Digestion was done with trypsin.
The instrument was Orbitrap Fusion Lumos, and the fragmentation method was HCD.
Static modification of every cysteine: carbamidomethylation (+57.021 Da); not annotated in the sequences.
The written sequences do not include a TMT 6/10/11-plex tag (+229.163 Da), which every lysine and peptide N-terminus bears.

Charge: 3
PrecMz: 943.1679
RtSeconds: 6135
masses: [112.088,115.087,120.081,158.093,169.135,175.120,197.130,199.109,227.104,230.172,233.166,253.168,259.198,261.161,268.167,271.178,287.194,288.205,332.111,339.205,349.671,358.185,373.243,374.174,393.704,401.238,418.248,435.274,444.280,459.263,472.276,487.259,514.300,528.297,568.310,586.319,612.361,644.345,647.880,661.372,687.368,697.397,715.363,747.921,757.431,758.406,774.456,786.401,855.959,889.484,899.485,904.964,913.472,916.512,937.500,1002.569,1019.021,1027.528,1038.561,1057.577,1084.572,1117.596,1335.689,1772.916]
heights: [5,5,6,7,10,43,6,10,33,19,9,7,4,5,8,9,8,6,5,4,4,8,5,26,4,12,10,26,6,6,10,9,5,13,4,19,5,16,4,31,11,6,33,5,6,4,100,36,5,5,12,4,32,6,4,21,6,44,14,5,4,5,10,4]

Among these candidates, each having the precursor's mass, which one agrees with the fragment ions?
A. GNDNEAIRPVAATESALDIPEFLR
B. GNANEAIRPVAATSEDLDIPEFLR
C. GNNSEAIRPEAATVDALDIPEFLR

B.

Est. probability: 0.99
Matched peaks: 112.088 (immonium R-NH3) | 120.081 (immonium F) | 158.093 (y1-NH3+) | 169.135 (int PV-CO) | 175.120 (y1+) | 197.130 (int PV) | 199.109 (int PE-CO) | 227.104 (int PE) | 230.172 (whole tag) | 233.166 (int FL-CO) | 259.198 (a1+) | 261.161 (int FL) | 268.167 (int PVA) | 271.178 (y2-NH3+) | 287.194 (b1+) | 288.205 (y2+) | 332.111 (int SED) | 339.205 (int PVAA) | 373.243 (a2+) | 374.174 (int PEF) | 401.238 (b2+) | 418.248 (y3-NH3+) | 435.274 (y3+) | 444.280 (a3+) | 472.276 (b3+) | 487.259 (int IPEF) | 528.297 (b8++) | 568.310 (b4-H2O+) | 586.319 (b4+) | 644.345 (y5-NH3+) | 661.372 (y5+) | 687.368 (a5+) | 697.397 (b12++) | 715.363 (b5+) | 747.921 (b13++) | 757.431 (y6-NH3+) | 758.406 (a6+) | 774.456 (y6+) | 786.401 (b6+) | 855.959 (b15++) | 889.484 (y7+) | 899.485 (b7+) | 904.964 (b16-NH3++) | 913.472 (b16++) | 937.500 (precursor-NH3+++) | 1002.569 (y8+) | 1019.021 (b18-NH3++) | 1027.528 (b18++) | 1038.561 (b8-NH3+) | 1117.596 (y9+) | 1772.916 (y16+)